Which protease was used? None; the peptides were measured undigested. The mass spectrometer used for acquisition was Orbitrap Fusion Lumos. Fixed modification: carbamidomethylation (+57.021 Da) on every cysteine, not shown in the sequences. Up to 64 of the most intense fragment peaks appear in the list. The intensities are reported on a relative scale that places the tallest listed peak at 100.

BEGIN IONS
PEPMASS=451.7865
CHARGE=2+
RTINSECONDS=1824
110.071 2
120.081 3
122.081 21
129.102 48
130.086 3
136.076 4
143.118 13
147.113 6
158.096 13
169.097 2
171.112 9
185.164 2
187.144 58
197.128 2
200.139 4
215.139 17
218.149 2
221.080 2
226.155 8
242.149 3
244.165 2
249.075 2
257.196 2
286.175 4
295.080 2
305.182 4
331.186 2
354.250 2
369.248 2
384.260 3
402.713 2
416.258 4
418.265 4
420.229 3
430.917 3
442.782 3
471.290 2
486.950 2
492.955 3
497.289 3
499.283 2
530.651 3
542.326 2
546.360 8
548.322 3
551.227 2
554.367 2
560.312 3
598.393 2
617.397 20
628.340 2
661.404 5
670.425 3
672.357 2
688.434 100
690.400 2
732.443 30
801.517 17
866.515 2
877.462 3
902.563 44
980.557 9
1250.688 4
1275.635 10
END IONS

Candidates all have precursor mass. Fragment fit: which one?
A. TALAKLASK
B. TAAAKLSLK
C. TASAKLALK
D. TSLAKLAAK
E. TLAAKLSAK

Best fit: E

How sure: 0.99
Fragment matches: 147.11 [y1 +K] | 218.15 [y2 +A] | 305.18 [y3 +S] | 418.27 [y4 +L] | 546.36 [y5 +K] | 617.40 [y6 +A] | 688.43 [y7 +A] | 801.52 [y8 +L] | 215.14 [b2 +TL] | 286.18 [b3 +A] | 598.39 [b6 +AKL] | 129.10 [y1-H2O] | 130.09 [y1-NH3] | 200.14 [y2-H2O] | 670.43 [y7-H2O] | 197.13 [b2-H2O] | 187.14 [a2] | 442.78 [precursor-H2O++] | 902.56 [precursor] | 384.26 [LAAK internal]